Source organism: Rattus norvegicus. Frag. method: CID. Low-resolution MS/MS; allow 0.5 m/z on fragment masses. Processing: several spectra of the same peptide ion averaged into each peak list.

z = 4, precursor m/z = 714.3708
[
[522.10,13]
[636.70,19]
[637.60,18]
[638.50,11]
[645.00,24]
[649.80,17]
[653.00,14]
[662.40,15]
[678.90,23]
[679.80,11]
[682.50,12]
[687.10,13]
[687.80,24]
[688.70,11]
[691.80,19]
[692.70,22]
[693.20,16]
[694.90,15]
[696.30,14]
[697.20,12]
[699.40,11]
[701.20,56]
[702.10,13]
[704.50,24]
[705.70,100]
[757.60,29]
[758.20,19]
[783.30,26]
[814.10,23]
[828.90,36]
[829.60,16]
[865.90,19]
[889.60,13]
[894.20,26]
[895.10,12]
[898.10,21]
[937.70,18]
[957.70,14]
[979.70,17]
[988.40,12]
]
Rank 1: ELQHEKDTSC[Carbamidomethyl]LLQTELQQVEGLKK
Conf.: firm, 99%
Also possible: -
PTMs: carbamidomethylation on C10
Explained intensity: 23%
Bonds covered: 6 of 23
Stretches of unproven order: E1-Q3, H4-T8, Q13-K24
Fragment annotation: 701.20 (y(12)++), 757.60 (y(13)++), 814.10 (y(14)++), 828.90 (y(21)+++), 894.20 (y(15)++), 937.70 (y(16)++)